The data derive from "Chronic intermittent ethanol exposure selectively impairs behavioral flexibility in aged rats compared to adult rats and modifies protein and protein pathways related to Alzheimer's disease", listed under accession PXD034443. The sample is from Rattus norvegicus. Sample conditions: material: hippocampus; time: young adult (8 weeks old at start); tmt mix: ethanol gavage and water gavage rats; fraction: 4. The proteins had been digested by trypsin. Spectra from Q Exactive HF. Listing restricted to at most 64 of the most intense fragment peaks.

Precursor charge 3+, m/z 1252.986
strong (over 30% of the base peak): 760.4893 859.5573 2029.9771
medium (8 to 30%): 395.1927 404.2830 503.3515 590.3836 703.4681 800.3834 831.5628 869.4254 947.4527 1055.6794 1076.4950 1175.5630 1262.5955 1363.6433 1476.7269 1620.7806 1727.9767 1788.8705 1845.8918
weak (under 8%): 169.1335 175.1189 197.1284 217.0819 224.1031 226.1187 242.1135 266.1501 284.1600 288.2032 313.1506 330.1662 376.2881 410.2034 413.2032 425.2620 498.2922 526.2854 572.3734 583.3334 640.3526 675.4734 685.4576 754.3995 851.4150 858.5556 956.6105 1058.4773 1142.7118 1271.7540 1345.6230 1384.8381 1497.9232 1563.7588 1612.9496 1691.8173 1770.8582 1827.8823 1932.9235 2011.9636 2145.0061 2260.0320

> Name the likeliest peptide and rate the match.
[TMTpro]-VVSIGVPVSELLDDPSGPAGSLTSVEFC[Carbamidomethyl]GGTHLR (99%)

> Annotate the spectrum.
175.1189 is y(1) +R | 288.2032 is y(2) +L | 425.2620 is y(3) +H | 583.3334 is y(5) +GT | 640.3526 is y(6) +G | 800.3834 is y(7) +C[Carbamidomethyl] | 947.4527 is y(8) +F | 1076.4950 is y(9) +E | 1175.5630 is y(10) +V | 1262.5955 is y(11) +S | 1363.6433 is y(12) +T | 1476.7269 is y(13) +L | 1563.7588 is y(14) +S | 1620.7806 is y(15) +G | 1691.8173 is y(16) +A | 1788.8705 is y(17) +P | 1845.8918 is y(18) +G | 1932.9235 is y(19) +S | 2029.9771 is y(20) +P | 2145.0061 is y(21) +D | 2260.0320 is y(22) +D | 404.2830 is b(1) +[TMTpro]-V | 503.3515 is b(2) +V | 590.3836 is b(3) +S | 703.4681 is b(4) +I | 760.4893 is b(5) +G | 859.5573 is b(6) +V | 956.6105 is b(7) +P | 1055.6794 is b(8) +V | 1142.7118 is b(9) +S | 1271.7540 is b(10) +E | 1384.8381 is b(11) +L | 1497.9232 is b(12) +L | 1612.9496 is b(13) +D | 1727.9767 is b(14) +D | 1058.4773 is y(9)-H2O | 1345.6230 is y(12)-H2O | 1770.8582 is y(17)-H2O | 1827.8823 is y(18)-H2O | 2011.9636 is y(20)-H2O | 572.3734 is b(3)-H2O | 685.4576 is b(4)-H2O | 376.2881 is a(1) | 675.4734 is a(4) | 831.5628 is a(6) | 169.1335 is internal VP-CO | 197.1284 is internal VP | 217.0819 is internal SE | 224.1031 is internal PSG-H2O | 226.1187 is internal GPA | 242.1135 is internal PSG | 266.1501 is internal PVS-H2O | 284.1600 is internal PVS | 313.1506 is internal SGPA | 330.1662 is internal SEL | 410.2034 is internal PSGPA | 413.2032 is internal PVSE | 526.2854 is internal PVSEL

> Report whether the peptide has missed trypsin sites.
No.